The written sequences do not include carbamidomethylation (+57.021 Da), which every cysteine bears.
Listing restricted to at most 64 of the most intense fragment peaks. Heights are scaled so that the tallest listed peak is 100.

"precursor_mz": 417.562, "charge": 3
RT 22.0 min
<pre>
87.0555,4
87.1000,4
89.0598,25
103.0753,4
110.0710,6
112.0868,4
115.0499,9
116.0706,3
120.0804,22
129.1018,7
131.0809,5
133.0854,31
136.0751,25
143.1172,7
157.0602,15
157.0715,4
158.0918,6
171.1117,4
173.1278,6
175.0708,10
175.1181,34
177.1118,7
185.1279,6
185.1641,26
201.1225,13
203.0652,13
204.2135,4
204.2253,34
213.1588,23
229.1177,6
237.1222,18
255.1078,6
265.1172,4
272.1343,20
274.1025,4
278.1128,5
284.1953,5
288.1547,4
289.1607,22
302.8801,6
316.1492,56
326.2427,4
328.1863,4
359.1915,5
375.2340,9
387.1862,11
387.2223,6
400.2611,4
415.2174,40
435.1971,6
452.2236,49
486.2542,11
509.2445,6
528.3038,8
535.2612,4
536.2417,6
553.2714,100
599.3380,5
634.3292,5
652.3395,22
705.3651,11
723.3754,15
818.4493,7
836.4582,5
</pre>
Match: SDIVIAVTYNR
Assignment confidence: very strong
Other possibilities: none
Modifications: none
Chemical formula: C55H91N15O18
Bond coverage: 9 of 10
From protein: Methylcrotonoyl-CoA carboxylase subunit alpha, mitochondrial (Mccc1, Q99MR8)
Residues: 556-566
Measured neutral mass: 1249.664 Da
Fragment ions:
175.1181	y1
289.1607	y2
452.2236	y3
553.2714	y4
652.3395	y5
723.3754	y6
836.4582	y7
203.0652	b2
316.1492	b3
415.2174	b4
528.3038	b5
599.3380	b6
158.0918	y1-NH3
272.1343	y2-NH3
435.1971	y3-NH3
535.2612	y4-H2O
536.2417	y4-NH3
634.3292	y5-H2O
705.3651	y6-H2O
818.4493	y7-H2O
175.0708	a2
288.1547	a3
387.2223	a4
143.1172	internal AV-CO
171.1117	internal AV
173.1278	internal VT-CO
185.1279	internal IA
185.1641	internal IV-CO
201.1225	internal VT
213.1588	internal IV
229.1177	internal DI
237.1222	internal TY-CO
265.1172	internal TY
278.1128	internal YN
284.1953	internal VIA
326.2427	internal IVI
328.1863	internal DIV
87.0555	N immonium
112.0868	R-NH3 immonium
136.0751	Y immonium

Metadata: organism=Mus musculus. The sample: genotype: wild type; treatment: anti-MCCA antibody pull-down. The protease used was trypsin. MS2 spectra: HCD, acquired on Q Exactive.